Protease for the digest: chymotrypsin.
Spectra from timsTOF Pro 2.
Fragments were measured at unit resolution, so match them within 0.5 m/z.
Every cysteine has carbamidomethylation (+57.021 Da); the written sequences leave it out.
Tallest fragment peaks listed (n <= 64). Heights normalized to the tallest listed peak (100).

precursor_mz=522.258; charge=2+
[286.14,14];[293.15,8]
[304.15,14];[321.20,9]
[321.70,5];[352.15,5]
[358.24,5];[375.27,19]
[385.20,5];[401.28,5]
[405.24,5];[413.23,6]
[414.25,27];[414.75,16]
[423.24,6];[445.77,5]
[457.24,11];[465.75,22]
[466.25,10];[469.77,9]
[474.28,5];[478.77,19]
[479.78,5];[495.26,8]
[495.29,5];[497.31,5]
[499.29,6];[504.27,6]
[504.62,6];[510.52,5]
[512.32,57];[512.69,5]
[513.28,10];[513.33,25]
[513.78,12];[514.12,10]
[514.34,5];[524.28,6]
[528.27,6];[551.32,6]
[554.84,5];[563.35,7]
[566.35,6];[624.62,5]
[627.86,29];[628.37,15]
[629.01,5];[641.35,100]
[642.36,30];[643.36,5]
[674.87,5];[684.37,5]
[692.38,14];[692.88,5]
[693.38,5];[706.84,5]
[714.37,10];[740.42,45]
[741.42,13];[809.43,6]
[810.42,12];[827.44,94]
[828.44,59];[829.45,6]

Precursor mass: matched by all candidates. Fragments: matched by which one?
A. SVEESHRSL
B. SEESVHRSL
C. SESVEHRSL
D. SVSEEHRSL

Option: C; peptide: SESVEHRSL. b and y ions matched: 4 for A, 6 for B, 10 for C and 7 for D.

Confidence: firm
Matched peaks: 641.35 = y5, 827.44 = y7, 828.44 = y7 iso1, 512.32 = y4, 740.42 = y6, 642.36 = y5 iso1, 414.25 = y7^2, 478.77 = y8^2, 375.27 = y3, 304.15 = b3, 286.14 = b3-H2O, 741.42 = y6 iso1, 810.42 = y7-NH3, 321.20 = y5^2, 495.26 = y4-NH3, 504.27 = a5, 809.43 = y7-H2O, 385.20 = b4-H2O, 358.24 = y3-NH3